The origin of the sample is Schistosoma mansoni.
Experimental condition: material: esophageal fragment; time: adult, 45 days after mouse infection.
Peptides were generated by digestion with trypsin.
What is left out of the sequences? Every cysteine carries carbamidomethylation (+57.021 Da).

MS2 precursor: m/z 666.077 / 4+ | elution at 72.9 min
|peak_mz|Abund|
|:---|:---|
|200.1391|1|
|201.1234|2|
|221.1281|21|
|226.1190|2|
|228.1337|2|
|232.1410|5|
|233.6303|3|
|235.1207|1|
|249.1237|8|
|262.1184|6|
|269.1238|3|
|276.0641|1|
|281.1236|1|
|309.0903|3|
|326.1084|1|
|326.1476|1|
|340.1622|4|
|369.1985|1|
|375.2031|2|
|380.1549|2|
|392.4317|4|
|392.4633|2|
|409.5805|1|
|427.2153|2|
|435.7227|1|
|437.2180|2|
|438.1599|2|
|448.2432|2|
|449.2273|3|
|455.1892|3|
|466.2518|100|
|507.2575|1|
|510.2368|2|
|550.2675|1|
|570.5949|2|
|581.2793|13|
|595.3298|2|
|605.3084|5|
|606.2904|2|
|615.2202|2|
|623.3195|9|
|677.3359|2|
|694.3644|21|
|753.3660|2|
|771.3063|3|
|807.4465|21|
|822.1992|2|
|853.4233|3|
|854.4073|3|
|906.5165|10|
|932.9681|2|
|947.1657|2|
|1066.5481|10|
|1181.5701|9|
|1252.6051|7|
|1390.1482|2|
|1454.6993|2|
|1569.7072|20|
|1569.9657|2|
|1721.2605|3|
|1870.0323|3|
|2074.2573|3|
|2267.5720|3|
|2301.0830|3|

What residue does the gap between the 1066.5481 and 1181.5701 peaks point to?
The distance between the peaks is 115.0220, which fits the residue mass of aspartate (D), 115.0269.

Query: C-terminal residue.
Arginine (R).

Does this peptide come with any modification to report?
No, there is none to report.

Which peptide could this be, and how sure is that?
TFFNIFTAAAGPGNADCVILDPHGR
Conf.: very high, 99%

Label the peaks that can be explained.
466.2518 is y4, 807.4465 is y7, 221.1281 is a2, 694.3644 is y6, 581.2793 is y5, 1066.5481 is y9, 906.5165 is y8, 1181.5701 is y10, 623.3195 is b5, 249.1237 is b2, 1252.6051 is y11, 262.1184 is int FN, 232.1410 is y2, 605.3084 is b5-18, 340.1622 is int PGNA, 449.2273 is y4-17, 269.1238 is int PGN, 455.1892 is int PGNAD, 853.4233 is b7-18, 854.4073 is b7-17, 233.6303 is y4^2, 753.3660 is b6-17, 375.2031 is int FNI, 606.2904 is b5-17, 448.2432 is y4-18, 226.1190 is int AGP, 677.3359 is y6-17, 510.2368 is b4, 228.1337 is int NI, 615.2202 is int PGNADC, 550.2675 is y16^3, 235.1207 is int PH, 276.0641 is int DC, 369.1985 is y3, 200.1391 is int NI-28, 326.1476 is int GPGN

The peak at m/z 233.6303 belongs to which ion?
The peak at m/z 233.6303 is assigned to y4^2, which represents the last 4 residues (PHGR), charge 2+.

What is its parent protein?
Filamin (A0A5K4E873), residues 520 to 544 (other genes whose proteins hold it: 3).

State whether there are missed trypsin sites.
No, none.

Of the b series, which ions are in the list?
b2, b4 and b5.